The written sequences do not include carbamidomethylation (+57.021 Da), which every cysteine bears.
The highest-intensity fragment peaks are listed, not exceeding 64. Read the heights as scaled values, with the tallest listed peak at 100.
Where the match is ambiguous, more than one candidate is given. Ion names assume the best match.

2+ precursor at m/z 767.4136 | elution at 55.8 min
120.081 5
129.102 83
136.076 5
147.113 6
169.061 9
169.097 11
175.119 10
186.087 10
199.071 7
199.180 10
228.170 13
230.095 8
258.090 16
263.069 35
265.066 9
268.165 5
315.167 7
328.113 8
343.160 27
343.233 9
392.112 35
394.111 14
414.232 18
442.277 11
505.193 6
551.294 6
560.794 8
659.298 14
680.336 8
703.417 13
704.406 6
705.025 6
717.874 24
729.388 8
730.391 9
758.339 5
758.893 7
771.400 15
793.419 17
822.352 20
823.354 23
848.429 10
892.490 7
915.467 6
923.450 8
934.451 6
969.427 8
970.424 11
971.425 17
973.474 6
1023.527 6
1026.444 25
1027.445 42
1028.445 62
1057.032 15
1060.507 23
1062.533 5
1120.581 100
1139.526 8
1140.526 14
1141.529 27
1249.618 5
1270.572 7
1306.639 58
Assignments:
- 175.119: y1+
- 551.294: y4+
- 680.336: y5+
- 793.419: y6+
- 892.490: y7+
- 1023.527: y8+
- 1120.581: y9+
- 560.794: y9++
- 1249.618: y10+
- 1306.639: y11+
- 717.874: y12++
- 228.170: b2+
- 414.232: b4+
- 268.165: b3-NH3+
- 758.893: p-NH3++
- 315.167: internal KGE
- 136.076: immonium Y
Peptide call: VKGEPMVIEYNVR
Confidence: good
Molecular formula: C68H112N18O20S
Calculated mass: 1532.8021 Da
Precursor error: +6.9 ppm
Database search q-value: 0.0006
Looks chimeric with: M[+15.9949]DELGFGNCTNTR (2+, m/z 765.82): b2+ 263.069, b3+ 392.112, b4+ 505.193, y7+ 822.352, y9+ 1026.444, y10+ 1139.526

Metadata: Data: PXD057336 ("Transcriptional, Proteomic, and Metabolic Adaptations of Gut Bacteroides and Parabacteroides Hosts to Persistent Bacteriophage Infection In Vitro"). The protein sample was treated with trypsin for digestion. Tandem mass spectra were obtained on Orbitrap Exploris 480 by means of HCD fragmentation.